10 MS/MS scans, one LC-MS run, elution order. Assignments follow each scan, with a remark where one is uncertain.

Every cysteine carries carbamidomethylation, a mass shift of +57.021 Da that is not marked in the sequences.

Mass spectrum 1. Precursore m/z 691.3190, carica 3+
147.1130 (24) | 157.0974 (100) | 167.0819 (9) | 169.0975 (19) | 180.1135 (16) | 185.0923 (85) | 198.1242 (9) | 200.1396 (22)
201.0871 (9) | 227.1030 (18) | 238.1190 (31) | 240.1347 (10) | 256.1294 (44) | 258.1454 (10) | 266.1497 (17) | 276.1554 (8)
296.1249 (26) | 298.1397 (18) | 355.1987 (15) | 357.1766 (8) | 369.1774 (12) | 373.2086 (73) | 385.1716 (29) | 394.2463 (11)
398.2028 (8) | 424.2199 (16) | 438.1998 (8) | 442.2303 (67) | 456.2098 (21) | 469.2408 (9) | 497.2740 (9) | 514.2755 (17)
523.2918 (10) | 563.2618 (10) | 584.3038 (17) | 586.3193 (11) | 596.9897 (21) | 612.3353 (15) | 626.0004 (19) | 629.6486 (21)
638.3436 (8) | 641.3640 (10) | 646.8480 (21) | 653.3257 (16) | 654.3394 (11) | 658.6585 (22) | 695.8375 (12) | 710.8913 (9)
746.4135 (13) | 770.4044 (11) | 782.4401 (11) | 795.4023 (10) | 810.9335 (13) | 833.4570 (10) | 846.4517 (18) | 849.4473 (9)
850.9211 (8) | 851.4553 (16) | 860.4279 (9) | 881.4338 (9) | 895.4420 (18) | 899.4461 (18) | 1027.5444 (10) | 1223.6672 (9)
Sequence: no peptide assigned
Observed mass: 2070.935 Da

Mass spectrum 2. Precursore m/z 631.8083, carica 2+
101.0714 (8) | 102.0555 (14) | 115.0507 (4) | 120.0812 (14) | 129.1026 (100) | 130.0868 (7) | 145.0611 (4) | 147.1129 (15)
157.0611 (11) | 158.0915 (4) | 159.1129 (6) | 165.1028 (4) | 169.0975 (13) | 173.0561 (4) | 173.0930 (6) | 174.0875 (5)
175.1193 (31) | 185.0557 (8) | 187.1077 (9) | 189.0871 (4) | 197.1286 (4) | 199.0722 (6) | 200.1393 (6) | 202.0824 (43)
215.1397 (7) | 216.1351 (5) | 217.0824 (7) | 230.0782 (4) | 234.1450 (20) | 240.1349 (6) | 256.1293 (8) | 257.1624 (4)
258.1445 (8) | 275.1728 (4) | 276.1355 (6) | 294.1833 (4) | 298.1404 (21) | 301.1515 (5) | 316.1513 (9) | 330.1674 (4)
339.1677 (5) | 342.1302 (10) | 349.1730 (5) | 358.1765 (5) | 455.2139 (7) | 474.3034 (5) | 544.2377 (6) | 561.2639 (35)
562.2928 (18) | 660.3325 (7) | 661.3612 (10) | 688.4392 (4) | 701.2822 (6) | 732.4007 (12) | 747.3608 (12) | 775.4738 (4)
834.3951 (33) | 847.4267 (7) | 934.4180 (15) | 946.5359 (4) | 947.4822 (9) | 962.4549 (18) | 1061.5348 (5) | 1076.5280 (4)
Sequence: VSEISSVPSSDR
Confidence: 90%
Modifications: none | Formula: C51H87N15O22 | Matched intensity: 31% | Bonds covered: 7 of 11 | From protein: Sacsin molecular chaperone (SACS, A0ABI7Y299) | Observed mass: 1261.602 Da
Assignments:
m/z 561.2639: y5
m/z 834.3951: y8
m/z 175.1193: y1
m/z 298.1404: b3-H2O
m/z 102.0555: Imm-E
m/z 169.0975: b2-H2O
m/z 747.3608: y7
m/z 187.1077: b2
m/z 947.4822: y9
m/z 316.1513: b3
m/z 660.3325: y6
m/z 159.1129: a2
m/z 544.2377: y5-NH3
m/z 330.1674: internal SEI
m/z 158.0915: y1-NH3
m/z 1076.5280: y10

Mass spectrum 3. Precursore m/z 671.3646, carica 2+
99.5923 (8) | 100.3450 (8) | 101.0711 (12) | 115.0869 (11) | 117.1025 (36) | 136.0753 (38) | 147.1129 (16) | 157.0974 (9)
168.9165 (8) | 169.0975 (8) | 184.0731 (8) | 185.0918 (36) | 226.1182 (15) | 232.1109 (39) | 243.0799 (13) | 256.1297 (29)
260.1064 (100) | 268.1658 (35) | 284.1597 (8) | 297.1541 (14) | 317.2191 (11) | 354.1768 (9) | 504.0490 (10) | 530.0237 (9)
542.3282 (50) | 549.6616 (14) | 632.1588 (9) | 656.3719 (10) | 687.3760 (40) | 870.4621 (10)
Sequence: VCVLDVNPQAVK
Confidence: 90%
Modifications: only the fixed ones | Formula: C58H100N16O18S | Matched intensity: 42% | Bonds covered: 6 of 11 | From protein: Membrane palmitoylated protein 2 (MPP2, A0ABI7ZK92) | Observed mass: 1340.715 Da
Assignments:
m/z 260.1064: b2
m/z 542.3282: y5
m/z 232.1109: a2
m/z 147.1129: y1
m/z 297.1541: internal PQA
m/z 101.0711: Imm-Q
m/z 317.2191: y3
m/z 870.4621: y8
m/z 656.3719: y6

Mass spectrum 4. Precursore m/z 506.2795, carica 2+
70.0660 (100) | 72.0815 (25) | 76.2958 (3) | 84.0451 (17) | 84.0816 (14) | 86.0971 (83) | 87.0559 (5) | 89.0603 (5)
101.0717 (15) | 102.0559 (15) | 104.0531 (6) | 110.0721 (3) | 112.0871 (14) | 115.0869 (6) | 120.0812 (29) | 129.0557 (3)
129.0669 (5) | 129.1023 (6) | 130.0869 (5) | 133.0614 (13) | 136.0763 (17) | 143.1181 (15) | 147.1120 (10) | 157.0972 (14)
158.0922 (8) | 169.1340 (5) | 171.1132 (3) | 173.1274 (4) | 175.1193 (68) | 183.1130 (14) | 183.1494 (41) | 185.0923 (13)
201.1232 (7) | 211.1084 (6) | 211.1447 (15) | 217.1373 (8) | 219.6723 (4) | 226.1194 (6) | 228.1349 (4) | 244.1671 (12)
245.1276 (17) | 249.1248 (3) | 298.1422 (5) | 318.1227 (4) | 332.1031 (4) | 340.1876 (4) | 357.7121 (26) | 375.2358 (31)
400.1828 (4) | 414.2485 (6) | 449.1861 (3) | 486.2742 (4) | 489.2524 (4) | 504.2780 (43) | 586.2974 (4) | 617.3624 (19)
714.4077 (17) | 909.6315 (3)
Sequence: [Gln->pyro-Glu]-QVSPIESLR
Confidence: 90%
Modifications: cyclisation to pyroglutamate on the N-terminus | Formula: C44H74N12O15 | Matched intensity: 69% | Bonds covered: 6 of 8 | From protein: VPS33B late endosome and lysosome associated (VPS33B, A0ABI7YFW5) | Observed mass: 1010.544 Da
Assignments:
m/z 70.0660: Imm-P
m/z 86.0971: Imm-L/I
m/z 175.1193: y1
m/z 504.2780: y4
m/z 183.1494: internal PI-CO
m/z 375.2358: y3
m/z 357.7121: y6^2
m/z 72.0815: Imm-V
m/z 617.3624: y5
m/z 84.0451: a1
m/z 101.0717: Imm-Q
m/z 211.1447: internal PI
m/z 102.0559: Imm-E
m/z 157.0972: internal SP-CO
m/z 112.0871: Imm-R-NH3
m/z 183.1130: a2
m/z 185.0923: internal SP
m/z 158.0922: y1-NH3
m/z 201.1232: internal SL
m/z 211.1084: b2
m/z 298.1422: b3
m/z 340.1876: internal PIE
m/z 173.1274: internal SL-CO

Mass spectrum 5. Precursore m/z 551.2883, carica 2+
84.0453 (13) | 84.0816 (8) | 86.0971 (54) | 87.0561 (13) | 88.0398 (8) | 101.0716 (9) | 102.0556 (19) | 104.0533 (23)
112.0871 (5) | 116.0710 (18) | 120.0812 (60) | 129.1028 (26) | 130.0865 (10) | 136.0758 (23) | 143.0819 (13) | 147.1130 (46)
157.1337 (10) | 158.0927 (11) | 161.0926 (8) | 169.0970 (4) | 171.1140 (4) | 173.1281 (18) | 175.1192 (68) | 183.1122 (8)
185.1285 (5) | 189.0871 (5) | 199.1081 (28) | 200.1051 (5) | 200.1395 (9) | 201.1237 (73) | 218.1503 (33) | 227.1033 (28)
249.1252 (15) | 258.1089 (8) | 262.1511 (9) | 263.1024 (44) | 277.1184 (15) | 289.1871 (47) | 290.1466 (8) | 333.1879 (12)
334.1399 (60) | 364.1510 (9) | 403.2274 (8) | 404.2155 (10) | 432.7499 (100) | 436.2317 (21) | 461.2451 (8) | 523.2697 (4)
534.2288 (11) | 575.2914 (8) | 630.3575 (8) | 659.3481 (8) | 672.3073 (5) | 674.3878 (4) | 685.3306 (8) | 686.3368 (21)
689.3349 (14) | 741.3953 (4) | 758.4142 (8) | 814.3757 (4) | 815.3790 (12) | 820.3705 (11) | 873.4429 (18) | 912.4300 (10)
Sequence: DIDQNLIDR
Confidence: 90%
Modifications: none | Formula: C45H76N14O18 | Matched intensity: 26% | Bonds covered: 6 of 8 | From protein: Laminin subunit gamma 1 (LAMC1, A0ABI7WDT1) | Observed mass: 1100.562 Da
Assignments:
m/z 201.1237: a2
m/z 175.1192: y1
m/z 86.0971: Imm-L/I
m/z 873.4429: y7
m/z 84.0453: Imm-Q-NH3
m/z 87.0561: Imm-N
m/z 158.0927: y1-NH3
m/z 101.0716: Imm-Q
m/z 403.2274: y3
m/z 290.1466: y2
m/z 758.4142: y6
m/z 88.0398: a1
m/z 630.3575: y5
m/z 112.0871: Imm-R-NH3
m/z 741.3953: y6-NH3

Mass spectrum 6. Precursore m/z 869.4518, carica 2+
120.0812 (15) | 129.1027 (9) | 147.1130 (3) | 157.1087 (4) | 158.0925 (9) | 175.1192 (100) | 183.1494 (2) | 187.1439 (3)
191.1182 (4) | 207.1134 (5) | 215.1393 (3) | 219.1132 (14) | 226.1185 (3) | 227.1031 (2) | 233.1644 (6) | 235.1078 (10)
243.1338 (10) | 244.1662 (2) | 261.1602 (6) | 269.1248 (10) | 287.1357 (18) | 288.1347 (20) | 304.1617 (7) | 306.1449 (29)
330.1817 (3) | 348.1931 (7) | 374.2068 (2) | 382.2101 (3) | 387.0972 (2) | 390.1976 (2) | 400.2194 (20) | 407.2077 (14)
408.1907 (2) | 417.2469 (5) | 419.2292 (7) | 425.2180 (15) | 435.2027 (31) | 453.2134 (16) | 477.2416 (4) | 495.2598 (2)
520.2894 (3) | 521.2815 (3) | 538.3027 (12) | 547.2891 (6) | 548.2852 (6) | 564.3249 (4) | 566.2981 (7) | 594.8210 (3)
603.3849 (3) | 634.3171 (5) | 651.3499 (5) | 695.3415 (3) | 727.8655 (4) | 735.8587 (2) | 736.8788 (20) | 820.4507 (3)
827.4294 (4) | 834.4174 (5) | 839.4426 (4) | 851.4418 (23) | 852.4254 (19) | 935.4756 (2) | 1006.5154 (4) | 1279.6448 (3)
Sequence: LFPTSSVADSSLGSLTR
Confidence: 65%
Observed mass: 1736.889 Da
Assignments:
m/z 175.1192: y1
m/z 120.0812: Imm-F
m/z 158.0925: y1-NH3
m/z 233.1644: a2
m/z 261.1602: b2
m/z 157.1087: y1-H2O
m/z 1006.5154: y10
m/z 820.4507: y8
m/z 1279.6448: y13
m/z 935.4756: y9

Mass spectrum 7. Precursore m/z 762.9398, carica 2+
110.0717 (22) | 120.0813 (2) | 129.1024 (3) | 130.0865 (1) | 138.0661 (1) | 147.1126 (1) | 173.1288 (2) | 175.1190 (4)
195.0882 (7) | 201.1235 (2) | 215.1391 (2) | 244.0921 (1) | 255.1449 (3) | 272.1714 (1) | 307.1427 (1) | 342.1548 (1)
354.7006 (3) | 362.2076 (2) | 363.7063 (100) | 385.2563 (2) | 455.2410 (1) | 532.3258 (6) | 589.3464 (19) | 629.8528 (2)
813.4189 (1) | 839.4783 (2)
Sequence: unidentified
Observed mass: 1523.865 Da

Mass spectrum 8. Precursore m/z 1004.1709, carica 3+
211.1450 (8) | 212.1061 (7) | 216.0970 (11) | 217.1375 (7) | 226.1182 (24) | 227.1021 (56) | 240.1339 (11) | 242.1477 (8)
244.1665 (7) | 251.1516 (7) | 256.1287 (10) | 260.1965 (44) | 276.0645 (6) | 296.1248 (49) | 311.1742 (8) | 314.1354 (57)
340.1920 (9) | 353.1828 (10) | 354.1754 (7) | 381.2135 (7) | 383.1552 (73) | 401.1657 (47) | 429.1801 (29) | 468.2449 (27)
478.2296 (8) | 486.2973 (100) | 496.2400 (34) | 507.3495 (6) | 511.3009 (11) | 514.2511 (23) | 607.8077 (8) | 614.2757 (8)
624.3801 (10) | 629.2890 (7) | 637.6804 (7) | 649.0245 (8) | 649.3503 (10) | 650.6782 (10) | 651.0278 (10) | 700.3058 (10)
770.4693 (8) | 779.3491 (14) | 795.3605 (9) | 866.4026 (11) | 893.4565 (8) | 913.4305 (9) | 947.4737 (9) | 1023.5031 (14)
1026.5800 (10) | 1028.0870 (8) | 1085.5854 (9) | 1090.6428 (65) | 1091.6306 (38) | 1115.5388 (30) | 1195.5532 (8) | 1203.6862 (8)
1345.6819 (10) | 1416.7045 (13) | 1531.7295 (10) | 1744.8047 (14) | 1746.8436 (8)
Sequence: unknown
Observed mass: 3009.491 Da

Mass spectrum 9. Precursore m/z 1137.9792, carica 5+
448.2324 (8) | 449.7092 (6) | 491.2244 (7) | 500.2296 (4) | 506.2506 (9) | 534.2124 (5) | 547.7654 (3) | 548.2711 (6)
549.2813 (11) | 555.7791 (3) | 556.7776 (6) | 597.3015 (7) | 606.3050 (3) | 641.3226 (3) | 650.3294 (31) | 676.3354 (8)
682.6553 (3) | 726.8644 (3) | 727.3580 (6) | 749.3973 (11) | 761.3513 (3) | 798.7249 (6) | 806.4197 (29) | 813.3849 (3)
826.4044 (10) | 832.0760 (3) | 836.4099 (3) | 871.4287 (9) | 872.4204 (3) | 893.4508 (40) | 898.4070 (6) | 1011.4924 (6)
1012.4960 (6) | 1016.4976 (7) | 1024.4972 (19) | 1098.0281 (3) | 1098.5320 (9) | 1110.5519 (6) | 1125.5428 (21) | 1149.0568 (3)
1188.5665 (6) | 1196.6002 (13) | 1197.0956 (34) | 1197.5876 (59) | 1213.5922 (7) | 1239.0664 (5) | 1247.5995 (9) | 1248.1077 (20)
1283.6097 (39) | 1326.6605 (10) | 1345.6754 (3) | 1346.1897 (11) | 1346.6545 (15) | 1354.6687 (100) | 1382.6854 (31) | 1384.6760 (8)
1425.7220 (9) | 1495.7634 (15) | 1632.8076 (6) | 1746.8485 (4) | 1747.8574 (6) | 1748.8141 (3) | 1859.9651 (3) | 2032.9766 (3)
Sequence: not identified
Observed mass: 5684.860 Da

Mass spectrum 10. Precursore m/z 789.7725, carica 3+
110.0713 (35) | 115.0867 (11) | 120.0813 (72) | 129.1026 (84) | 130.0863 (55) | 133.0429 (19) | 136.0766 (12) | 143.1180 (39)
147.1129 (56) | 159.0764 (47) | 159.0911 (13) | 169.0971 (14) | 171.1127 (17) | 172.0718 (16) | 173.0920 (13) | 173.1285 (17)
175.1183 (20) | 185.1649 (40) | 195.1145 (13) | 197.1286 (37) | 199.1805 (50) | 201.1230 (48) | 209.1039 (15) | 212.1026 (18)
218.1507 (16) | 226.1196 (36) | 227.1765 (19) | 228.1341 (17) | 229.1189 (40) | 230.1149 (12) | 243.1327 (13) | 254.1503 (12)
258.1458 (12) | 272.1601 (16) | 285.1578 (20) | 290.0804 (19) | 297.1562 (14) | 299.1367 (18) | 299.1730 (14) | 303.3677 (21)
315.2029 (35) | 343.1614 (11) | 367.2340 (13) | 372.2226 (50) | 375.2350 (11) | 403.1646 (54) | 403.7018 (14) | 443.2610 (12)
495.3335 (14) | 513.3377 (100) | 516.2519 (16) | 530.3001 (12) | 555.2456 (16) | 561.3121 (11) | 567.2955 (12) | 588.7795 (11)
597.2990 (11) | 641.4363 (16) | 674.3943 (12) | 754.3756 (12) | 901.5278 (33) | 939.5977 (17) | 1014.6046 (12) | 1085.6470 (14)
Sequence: VENPNSLLEQSAALLNLWVTR
Confidence: 95%
Modifications: none | Formula: C105H171N29O33 | Matched intensity: 16% | Bonds covered: 10 of 20 | From protein: Ankyrin 1 (ANK1, A0ABI8A0S6) | Observed mass: 2366.296 Da
Assignments:
m/z 201.1230: a2
m/z 229.1189: b2
m/z 901.5278: y7
m/z 175.1183: y1
m/z 272.1601: y4-H2O^2
m/z 1085.6470: y9
m/z 159.0911: Imm-W
m/z 1014.6046: y8
m/z 754.3756: b7
m/z 674.3943: y5
m/z 561.3121: y4
m/z 343.1614: b3
m/z 375.2350: y3

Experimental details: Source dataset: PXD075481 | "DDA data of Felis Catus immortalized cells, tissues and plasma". Species: Felis catus. Sample details: material: brain tissue; health: healthy. Digestion protease: trypsin. Acquisition: HCD on Q Exactive HF.